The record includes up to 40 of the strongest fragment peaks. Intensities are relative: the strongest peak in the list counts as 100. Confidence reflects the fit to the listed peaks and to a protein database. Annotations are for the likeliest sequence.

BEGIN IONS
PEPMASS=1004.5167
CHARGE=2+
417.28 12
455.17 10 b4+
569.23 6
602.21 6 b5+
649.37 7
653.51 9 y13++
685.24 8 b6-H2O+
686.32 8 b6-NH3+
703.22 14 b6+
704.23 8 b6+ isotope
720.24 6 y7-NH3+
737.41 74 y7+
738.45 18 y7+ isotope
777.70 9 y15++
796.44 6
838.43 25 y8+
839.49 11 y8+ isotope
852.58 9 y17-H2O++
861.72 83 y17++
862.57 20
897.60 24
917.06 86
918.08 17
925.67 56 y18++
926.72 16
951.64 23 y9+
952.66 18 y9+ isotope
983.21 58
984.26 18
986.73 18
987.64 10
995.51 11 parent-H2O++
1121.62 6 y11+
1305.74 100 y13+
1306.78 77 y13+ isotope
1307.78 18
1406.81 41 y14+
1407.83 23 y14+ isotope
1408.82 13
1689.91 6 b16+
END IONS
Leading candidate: [Carbamyl]-DQPAFTPSGILTPHALGSR, probability 0.80
Precursor neutral mass: 2007.019 Da

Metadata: The study covers Homo sapiens and Mus musculus. The enzyme used for digestion was trypsin. The fragment scans are low resolution (about ±0.5 m/z).